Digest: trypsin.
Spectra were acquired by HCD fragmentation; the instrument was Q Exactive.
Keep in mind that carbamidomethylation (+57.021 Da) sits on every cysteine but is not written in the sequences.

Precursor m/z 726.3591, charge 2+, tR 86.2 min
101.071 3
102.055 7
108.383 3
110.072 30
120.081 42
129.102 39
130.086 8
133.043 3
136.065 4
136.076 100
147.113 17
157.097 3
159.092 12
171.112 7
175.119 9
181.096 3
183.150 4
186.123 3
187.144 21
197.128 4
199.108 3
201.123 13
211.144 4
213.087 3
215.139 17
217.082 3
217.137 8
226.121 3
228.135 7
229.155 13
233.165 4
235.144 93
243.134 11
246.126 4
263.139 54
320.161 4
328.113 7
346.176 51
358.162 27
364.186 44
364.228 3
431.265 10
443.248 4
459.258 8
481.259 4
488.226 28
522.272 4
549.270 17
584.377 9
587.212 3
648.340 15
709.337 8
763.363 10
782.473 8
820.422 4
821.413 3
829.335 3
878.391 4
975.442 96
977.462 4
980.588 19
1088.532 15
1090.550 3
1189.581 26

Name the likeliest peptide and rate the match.
YVTLPDDVCLEK
Confidence: 99%
Next best: none

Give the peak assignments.
147.113: y1
549.270: y4
648.340: y5
763.363: y6
878.391: y7
975.442: y8
488.226: y8++
1088.532: y9
1189.581: y10
263.139: b2
364.186: b3
129.102: y1-H2O
130.086: y1-NH3
346.176: b3-H2O
459.258: b4-H2O
235.144: a2
183.150: int LP-CO
187.144: int TL-CO
197.128: int TL-H2O
201.123: int VT
211.144: int LP
213.087: int PD
215.139: int TL
243.134: int LE
328.113: int PDD
587.212: int PDDVC
102.055: E immonium
133.043: C(cam) immonium
136.076: Y immonium

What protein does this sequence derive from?
Laminin subunit beta-1 (NEMVEDRAFT_v1g187372, A7S9X8), residues 648 to 659.